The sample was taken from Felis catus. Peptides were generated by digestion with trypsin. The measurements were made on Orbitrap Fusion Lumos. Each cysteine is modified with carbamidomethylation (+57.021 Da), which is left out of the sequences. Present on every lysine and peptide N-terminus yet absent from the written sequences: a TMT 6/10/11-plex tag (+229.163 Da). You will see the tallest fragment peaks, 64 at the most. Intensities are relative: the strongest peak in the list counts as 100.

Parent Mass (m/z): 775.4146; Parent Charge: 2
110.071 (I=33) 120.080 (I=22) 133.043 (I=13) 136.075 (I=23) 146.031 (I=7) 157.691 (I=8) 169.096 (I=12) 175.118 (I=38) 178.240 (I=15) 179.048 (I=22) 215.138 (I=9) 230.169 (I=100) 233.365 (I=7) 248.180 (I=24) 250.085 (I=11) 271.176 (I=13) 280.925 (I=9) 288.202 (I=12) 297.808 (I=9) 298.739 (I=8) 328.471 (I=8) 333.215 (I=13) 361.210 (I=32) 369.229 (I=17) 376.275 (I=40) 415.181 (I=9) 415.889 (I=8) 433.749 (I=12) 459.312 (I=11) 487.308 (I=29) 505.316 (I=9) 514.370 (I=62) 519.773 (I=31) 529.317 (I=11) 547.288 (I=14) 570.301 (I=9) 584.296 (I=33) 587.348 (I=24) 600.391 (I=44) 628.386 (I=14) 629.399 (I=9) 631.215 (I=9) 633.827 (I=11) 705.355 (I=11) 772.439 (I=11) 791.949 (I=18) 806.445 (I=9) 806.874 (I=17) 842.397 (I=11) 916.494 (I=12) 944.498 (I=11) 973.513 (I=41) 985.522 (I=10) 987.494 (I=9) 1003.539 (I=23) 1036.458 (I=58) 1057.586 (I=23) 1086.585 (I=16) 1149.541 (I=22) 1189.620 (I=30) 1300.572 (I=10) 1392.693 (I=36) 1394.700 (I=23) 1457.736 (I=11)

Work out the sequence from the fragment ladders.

Precursor neutral mass is 1548.815 Da (m/z 775.4146, charge state 2+).

y fragments, read from the C-terminus, starting with one water and one proton (19.018):
y1 175.118: +156.100 = R
y2 288.202: +113.084 = L/I
y4 514.370: +226.168 = perhaps L/I + L/I
y5 629.399: +115.029 = D
y? 1003.539: +374.140 = residues not identified by this step
y? 1189.620: +186.081 = W
Intact peptide (MH+) less the final y ion: 360.20 = M with the terminal +229.16

The b ladder begins at 1.007 (a proton) and is read from the N-terminus:
b1 361.210: +360.203 = M with the terminal +229.16
b2 547.288: +186.078 = W
b4 705.355: +158.067 = possibly A + S, or G + T
b? 1036.458: +331.103 = residues not identified by this step
b? 1149.541: +113.083 = L/I
How far from the last b ion to MH+ minus water? 382.27 = residues not identified by this step

Given the precursor mass, the b ion at 705.355 and the y ion at 629.399 break bonds that are 216.08 apart: possibly D + T, or E + S
Given the precursor mass, the b ion at 1149.541 and the y ion at 288.202 break bonds that are 113.09 apart: L/I

What the steps support is MW<158.067><216.08>DLLLR; they leave the rest open. Mass does not tell L from I, so L stands for either.

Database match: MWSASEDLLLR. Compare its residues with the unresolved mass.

The gap of 158.067 is SA, calculated 158.069.
The gap of 216.08 is SE, calculated 216.075.
Calculated mass 1548.817 Da; observed 1548.815 Da.

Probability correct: 99%
Annotation: [(175.118, "y1"), (288.202, "y2"), (514.370, "y4"), (629.399, "y5"), (1003.539, "y9"), (1189.620, "y10"), (361.210, "b1"), (547.288, "b2"), (705.355, "b4"), (1036.458, "b7"), (1149.541, "b8"), (271.176, "y2-17"), (985.522, "y9-18"), (333.215, "a1"), (230.169, "cleaved tag")]